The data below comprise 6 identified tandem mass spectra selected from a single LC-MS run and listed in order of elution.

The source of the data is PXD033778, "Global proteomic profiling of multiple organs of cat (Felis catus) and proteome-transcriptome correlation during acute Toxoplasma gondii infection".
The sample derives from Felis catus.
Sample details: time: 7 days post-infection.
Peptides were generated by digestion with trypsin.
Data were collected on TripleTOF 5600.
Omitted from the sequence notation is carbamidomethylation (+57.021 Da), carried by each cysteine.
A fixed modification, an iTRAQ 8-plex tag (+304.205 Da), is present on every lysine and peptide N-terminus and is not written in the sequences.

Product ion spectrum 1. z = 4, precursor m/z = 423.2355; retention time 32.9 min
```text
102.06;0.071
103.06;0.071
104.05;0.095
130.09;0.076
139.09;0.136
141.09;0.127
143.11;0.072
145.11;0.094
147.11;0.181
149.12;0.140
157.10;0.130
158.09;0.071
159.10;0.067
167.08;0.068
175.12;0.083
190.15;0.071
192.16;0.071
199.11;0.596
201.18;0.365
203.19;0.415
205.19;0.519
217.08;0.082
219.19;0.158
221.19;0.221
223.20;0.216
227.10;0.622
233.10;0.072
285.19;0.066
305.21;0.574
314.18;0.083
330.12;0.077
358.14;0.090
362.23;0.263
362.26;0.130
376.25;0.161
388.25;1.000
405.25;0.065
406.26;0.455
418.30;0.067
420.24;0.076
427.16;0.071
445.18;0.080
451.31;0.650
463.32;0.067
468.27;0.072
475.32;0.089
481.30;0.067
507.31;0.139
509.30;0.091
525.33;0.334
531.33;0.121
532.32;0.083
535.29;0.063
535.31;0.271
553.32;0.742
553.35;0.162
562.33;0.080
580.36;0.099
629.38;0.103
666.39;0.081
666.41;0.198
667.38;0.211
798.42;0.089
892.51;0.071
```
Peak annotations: b2 at 553.32, y1 at 451.31, whole tag at 305.21, b1 at 406.26, a2 at 525.33, b2-H2O at 535.31, y3 at 667.38, b3 at 666.41, y2 at 580.36, M immonium at 104.05, int PEM at 358.14, y4 at 798.42, y2-H2O at 562.33, b5 at 892.51
Proposed peptides:
1) TFLPEMSEK | high, 99%
Modifications: only the fixed ones | Measured neutral mass: 1688.913 Da

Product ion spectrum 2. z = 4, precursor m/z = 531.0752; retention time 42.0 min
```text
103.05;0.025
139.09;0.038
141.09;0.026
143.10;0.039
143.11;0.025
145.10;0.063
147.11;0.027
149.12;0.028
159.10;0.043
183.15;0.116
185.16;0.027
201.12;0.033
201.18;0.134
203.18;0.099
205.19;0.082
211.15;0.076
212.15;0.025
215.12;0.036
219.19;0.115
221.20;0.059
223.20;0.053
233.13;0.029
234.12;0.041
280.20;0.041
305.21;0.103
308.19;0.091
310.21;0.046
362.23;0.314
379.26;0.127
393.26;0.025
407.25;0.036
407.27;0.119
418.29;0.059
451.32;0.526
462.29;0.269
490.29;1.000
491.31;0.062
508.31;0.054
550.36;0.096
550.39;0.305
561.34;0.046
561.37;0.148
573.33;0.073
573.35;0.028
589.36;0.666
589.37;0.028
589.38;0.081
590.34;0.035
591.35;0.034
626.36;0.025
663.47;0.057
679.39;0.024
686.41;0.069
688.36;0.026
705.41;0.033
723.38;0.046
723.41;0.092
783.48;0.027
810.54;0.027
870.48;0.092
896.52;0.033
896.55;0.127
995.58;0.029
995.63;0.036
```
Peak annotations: b2 at 490.29, b3 at 589.36, y1 at 451.32, b1 at 362.23, y2 at 550.39, a2 at 462.29, a3 at 561.37, b6 at 896.55, int VPPL at 407.27, int PL-CO at 183.15, int PL at 211.15, b4 at 686.41, y3 at 663.47, int PPLVT at 508.31, int PLV at 310.21, b7 at 995.63, int VT at 201.12, y4 at 810.54, b5 at 783.48
Proposed peptides:
1) GQVPPLVTTNFLVK | high, 99%
Modifications: only the fixed ones | Measured neutral mass: 2120.272 Da

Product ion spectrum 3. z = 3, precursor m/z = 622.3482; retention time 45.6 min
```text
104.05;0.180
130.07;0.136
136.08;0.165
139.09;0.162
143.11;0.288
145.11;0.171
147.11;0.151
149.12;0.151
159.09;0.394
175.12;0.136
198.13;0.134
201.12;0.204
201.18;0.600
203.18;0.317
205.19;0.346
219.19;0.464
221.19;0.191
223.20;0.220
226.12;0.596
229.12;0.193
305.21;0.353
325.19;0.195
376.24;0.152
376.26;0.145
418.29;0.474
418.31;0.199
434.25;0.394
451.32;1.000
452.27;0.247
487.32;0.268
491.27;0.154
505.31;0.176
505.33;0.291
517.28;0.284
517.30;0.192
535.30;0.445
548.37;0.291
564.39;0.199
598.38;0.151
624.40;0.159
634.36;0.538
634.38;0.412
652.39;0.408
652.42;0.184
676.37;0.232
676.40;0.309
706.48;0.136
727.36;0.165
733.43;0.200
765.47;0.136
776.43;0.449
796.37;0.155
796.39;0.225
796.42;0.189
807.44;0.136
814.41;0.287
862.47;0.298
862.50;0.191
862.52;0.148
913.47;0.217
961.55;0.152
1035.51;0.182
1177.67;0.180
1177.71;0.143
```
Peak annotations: y1 at 451.32, whole tag at 305.21, b5 at 814.41, b1 at 452.27, b5-H2O at 796.39, b6 at 913.47, y2 at 564.39, M immonium at 104.05, b4 at 727.36, y9-H2O at 1177.71
Proposed peptides:
1) FSMGSVVTGMLK | fairly high, 90%
Modifications: only the fixed ones | Measured neutral mass: 1864.023 Da

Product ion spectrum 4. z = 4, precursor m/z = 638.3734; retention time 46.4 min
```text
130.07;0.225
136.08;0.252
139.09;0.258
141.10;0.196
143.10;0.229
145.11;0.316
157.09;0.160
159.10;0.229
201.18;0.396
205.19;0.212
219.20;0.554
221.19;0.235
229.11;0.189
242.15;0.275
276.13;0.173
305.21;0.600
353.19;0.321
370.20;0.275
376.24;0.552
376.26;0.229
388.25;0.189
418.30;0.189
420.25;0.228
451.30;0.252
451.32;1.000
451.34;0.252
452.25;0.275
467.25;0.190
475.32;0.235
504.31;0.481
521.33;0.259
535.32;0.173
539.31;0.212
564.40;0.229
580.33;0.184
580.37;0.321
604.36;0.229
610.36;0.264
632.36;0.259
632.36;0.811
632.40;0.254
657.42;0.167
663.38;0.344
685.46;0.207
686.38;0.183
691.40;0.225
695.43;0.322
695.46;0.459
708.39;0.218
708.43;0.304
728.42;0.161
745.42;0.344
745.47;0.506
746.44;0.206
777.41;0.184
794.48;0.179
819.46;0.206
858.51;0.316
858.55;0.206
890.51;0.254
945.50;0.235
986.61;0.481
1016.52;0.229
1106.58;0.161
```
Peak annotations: y1 at 451.32, b3 at 632.36, b1 at 376.24, b2 at 504.31, b6 at 986.61, y2 at 580.37, y3 at 708.43, a3 at 604.36, y3-NH3 at 691.40, y6 2+ at 539.31, y4-NH3 at 819.46, b4-NH3 at 728.42
Proposed peptides:
1) AQQLLQLQVFQLQQEK | high, 99%
Modifications: only the fixed ones | Measured neutral mass: 2549.464 Da

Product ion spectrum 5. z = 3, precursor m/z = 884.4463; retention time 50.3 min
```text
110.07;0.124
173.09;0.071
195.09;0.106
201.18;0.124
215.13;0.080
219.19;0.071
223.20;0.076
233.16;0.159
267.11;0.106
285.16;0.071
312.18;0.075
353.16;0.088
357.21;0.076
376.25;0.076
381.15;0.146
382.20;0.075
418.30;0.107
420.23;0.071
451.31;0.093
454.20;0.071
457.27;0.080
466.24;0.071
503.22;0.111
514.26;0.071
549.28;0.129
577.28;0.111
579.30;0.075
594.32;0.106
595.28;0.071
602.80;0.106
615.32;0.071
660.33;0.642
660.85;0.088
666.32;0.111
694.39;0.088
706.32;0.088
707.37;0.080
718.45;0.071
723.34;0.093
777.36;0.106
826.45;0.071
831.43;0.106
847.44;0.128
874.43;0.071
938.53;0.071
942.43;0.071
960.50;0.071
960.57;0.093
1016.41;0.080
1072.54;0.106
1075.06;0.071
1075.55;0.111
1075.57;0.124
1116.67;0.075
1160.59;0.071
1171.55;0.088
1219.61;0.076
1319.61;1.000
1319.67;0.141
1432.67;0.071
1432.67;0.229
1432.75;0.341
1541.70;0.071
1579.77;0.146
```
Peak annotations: b9 at 1319.61, b9 2+ at 660.33, b10 at 1432.75, b11 at 1579.77, int GGHE at 381.15, b5 at 847.44, H immonium at 110.07, b7 at 1075.57, y4 at 503.22, int HE at 267.11, b8 2+ at 602.80, y10 at 1072.54, int TGGH at 353.16, b1 at 376.25, y11 at 1219.61, y9-NH3 at 942.43, b17 2+ at 1075.06
Proposed peptides:
1) ARGEELDEDLFLQLTGGHEAF | fairly high, 90%
Modifications: only the fixed ones | Measured neutral mass: 2650.317 Da

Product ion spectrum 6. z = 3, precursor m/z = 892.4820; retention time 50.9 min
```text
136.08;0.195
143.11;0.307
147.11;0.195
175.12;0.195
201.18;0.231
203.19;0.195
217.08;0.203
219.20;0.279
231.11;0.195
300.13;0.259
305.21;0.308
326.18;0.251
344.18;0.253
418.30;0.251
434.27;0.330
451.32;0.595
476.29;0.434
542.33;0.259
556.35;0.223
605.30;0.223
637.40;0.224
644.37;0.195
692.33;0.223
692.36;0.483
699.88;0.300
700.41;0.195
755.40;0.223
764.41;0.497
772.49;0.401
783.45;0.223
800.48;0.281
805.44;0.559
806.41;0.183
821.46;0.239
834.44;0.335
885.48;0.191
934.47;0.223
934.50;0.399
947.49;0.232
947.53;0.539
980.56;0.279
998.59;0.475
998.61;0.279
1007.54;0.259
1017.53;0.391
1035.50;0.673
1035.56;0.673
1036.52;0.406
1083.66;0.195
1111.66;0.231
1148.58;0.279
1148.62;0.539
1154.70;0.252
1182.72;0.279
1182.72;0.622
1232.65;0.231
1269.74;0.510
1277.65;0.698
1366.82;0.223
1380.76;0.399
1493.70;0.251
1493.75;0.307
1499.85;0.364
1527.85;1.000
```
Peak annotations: b11 at 1527.85, y11 at 1277.65, y7 at 805.44, y10 at 1148.62, b9 at 1269.74, b11 2+ at 764.41, y6 at 692.36, b6 at 998.59, y4 at 476.29, b10-H2O at 1380.76, y9-H2O at 1017.53, a11 at 1499.85, y13 at 1493.75, b6-H2O at 980.56, b8 at 1182.72, int EIT at 344.18, b7 at 1111.66, y8 at 934.47, y1 at 175.12
Proposed peptides:
1) ERPIPTLASEEITELSETLSR | high, 99%
Modifications: only the fixed ones | Measured neutral mass: 2674.424 Da